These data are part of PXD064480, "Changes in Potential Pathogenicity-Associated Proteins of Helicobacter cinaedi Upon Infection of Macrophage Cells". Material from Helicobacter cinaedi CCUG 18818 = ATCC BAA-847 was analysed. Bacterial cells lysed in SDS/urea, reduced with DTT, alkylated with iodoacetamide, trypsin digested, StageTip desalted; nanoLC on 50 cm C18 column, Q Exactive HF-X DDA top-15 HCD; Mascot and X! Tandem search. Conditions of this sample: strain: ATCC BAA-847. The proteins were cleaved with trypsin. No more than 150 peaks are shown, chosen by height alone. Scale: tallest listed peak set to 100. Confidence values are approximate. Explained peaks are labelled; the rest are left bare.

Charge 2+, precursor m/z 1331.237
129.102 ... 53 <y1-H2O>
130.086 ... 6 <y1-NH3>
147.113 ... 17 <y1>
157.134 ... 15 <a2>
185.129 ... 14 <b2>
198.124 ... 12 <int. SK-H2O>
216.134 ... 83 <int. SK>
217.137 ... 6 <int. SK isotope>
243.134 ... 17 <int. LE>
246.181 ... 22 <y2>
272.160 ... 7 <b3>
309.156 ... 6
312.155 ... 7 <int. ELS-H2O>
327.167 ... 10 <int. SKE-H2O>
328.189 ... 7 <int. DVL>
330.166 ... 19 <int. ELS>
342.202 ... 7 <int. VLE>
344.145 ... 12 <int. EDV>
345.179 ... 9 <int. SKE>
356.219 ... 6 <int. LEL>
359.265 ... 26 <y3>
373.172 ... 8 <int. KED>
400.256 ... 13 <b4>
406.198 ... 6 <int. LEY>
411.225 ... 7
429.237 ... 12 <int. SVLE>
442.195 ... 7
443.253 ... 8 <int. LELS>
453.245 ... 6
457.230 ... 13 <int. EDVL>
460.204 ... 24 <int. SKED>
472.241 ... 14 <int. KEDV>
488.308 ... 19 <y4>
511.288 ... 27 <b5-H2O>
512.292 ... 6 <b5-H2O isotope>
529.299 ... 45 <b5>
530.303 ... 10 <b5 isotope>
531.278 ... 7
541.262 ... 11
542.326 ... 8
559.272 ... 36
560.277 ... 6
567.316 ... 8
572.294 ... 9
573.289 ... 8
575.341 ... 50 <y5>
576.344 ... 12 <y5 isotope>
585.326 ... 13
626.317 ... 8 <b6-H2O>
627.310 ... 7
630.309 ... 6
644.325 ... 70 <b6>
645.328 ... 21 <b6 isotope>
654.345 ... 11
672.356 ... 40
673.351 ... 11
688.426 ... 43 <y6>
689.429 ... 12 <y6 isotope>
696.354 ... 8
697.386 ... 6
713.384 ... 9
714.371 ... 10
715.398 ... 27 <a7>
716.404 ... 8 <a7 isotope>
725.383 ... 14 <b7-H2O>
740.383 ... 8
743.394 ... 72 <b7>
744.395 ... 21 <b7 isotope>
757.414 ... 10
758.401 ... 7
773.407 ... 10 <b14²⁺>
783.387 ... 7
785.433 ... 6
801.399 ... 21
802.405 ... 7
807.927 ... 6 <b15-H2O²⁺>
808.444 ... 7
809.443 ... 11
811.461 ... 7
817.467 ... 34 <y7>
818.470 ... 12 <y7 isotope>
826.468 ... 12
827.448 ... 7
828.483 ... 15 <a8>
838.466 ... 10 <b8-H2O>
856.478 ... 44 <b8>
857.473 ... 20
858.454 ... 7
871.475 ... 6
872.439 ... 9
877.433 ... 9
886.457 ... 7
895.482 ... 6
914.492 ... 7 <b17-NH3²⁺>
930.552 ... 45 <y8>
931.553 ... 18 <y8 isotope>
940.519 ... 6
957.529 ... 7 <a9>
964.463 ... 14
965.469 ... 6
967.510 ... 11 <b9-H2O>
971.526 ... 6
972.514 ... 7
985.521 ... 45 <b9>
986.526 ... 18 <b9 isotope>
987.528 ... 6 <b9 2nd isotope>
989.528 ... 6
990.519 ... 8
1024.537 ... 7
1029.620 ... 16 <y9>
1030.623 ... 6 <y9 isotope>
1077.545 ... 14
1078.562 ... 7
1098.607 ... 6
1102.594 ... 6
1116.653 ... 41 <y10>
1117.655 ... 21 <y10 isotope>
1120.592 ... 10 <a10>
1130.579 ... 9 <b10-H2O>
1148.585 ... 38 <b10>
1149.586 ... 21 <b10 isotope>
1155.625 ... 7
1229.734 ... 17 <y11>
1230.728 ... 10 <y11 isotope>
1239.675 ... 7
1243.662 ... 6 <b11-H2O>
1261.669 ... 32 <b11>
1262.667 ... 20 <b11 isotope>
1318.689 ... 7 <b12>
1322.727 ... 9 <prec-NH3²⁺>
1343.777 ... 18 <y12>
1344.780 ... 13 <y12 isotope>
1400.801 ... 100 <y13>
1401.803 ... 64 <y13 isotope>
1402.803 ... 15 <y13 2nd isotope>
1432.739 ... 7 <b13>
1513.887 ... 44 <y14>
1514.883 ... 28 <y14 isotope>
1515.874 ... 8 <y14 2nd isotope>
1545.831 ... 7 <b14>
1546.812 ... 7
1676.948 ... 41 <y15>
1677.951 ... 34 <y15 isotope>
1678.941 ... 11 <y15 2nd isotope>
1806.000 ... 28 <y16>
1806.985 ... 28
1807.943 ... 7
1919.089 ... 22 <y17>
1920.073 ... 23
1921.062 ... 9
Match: AISKEDVLEYIGNLSVLELSELVK
Reliability: confident
PTMs: none | Elemental formula: C120H201N27O40 | Share of listed intensity explained: 76% | Cleavages seen: 22 of 23 | Protein: Large ribosomal subunit protein bL12 (rplL, A0AAI8MNQ1) | Position in protein: 2-25 | Organism: Helicobacter cinaedi | Precursor neutral mass: 2660.459 Da